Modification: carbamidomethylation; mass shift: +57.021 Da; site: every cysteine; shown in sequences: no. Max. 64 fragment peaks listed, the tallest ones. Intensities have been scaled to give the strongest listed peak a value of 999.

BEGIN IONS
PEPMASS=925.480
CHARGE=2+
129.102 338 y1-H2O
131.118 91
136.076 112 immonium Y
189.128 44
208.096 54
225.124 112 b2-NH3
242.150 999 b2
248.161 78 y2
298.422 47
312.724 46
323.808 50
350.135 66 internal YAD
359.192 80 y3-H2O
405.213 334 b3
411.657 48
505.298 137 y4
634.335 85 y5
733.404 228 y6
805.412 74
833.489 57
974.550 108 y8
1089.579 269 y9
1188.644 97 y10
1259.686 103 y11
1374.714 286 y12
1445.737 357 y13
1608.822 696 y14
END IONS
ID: IQYADAVDQIVEKETK
Conf.: confident
Alternative assignments: none
PTMs: none; Backbone bonds with an ion: 11 of 15; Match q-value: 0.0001; Measured neutral mass: 1848.945 Da; Stretches of unproven order: I1-Q2, Q9-I10, K13-E14, T15-K16

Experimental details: Sample from Nitrososphaera viennensis EN76. Biomass filtered, bead-beating lysis, TRIzol protein extraction, methanol/acetone wash, in-solution Lys-C/trypsin digestion, desalting; 0.5 µg peptides on EASY-Spray C18, label-free DDA HCD on Q Exactive Plus. Recorded for this sample: strain: EN76; material: cells; treatment: copper limitation (TETA chelator); time: 13 days; extract: TRIzol protein extract. The digesting enzyme was trypsin. The mass spectrometer used for acquisition was Q Exactive Plus. Note that fragments of known charge are reported as if singly charged.